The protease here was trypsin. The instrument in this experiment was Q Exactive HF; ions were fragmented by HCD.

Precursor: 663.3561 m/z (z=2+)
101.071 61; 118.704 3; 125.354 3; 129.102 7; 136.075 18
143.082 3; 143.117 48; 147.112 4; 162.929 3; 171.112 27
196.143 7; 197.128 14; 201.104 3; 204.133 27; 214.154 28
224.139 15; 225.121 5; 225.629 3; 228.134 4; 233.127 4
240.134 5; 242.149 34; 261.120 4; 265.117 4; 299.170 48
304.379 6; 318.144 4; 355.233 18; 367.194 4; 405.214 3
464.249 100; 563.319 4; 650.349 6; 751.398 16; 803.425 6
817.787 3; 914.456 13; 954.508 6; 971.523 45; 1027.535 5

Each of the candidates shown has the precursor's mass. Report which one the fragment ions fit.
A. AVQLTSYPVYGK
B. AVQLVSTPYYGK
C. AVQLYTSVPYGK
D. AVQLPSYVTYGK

Choose C, AVQLYTSVPYGK.

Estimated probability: 0.99
Identified fragments: 147.112 [y1] | 204.133 [y2] | 367.194 [y3] | 464.249 [y4] | 563.319 [y5] | 650.349 [y6] | 751.398 [y7] | 914.456 [y8] | 1027.535 [y9] | 171.112 [b2] | 299.170 [b3] | 129.102 [y1-H2O] | 143.117 [a2] | 197.128 [VP internal] | 214.154 [QL-CO internal] | 228.134 [VQ internal] | 233.127 [PY-CO internal] | 242.149 [QL internal] | 261.120 [PY internal] | 265.117 [YT internal] | 318.144 [PYG internal] | 405.214 [QLY internal] | 101.071 [imm(Q)] | 136.075 [imm(Y)]